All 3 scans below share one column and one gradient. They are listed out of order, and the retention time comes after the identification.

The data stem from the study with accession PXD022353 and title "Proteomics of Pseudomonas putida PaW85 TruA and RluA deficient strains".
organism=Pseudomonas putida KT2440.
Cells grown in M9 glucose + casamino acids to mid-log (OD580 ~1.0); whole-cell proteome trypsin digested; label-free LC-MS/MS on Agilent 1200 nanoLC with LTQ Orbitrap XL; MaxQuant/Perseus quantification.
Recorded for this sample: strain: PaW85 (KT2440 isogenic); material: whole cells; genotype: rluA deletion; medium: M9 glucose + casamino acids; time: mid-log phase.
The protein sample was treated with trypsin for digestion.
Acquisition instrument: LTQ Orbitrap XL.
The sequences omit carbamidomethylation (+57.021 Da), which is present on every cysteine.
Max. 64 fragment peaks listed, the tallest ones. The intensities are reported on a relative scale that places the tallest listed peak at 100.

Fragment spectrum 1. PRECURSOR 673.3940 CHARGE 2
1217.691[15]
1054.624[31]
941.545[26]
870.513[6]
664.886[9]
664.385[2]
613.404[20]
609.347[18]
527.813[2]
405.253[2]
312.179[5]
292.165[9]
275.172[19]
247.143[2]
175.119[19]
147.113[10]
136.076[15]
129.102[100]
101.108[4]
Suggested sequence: KYLAEQPLKGAK (99%)
Assigned peaks:
101.108 a1
129.102 y1-H2O
136.076 Imm-Y
147.113 y1
275.172 y3
292.165 b2
405.253 b3
527.813 y10^2+
609.347 y11^2+
613.404 y6
664.385 precursor-H2O^2+
664.886 precursor-NH3^2+
870.513 y8
941.545 y9
1054.624 y10
1217.691 y11
RT (min): 49.2

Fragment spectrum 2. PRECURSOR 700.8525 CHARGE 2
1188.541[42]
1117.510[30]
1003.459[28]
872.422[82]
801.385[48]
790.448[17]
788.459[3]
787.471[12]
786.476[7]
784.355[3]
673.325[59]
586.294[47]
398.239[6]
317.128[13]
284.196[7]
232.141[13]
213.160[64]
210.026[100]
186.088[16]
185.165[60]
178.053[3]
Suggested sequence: VLANMAQSPQEGR (99%)
Assigned peaks:
185.165 a2
186.088 internal AN
213.160 b2
232.141 y2
284.196 b3
317.128 internal ANM
398.239 b4
586.294 y5
673.325 y6
784.355 y7-NH3
801.385 y7
872.422 y8
1003.459 y9
1117.510 y10
1188.541 y11
RT (min): 67.9

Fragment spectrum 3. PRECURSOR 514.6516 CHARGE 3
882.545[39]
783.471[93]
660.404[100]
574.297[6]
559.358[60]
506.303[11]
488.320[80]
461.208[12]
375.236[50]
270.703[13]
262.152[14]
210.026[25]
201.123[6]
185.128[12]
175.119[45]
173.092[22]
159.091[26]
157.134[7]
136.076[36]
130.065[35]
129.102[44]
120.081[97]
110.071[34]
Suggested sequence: ILRVETAVTALLSR (99%)
Assigned peaks:
157.134 internal AL-CO
173.092 internal TA
175.119 y1
185.128 internal AL
201.123 internal VT
262.152 y2
375.236 y3
488.320 y4
559.358 y5
660.404 y6
783.471 b7
882.545 b8
RT (min): 194.7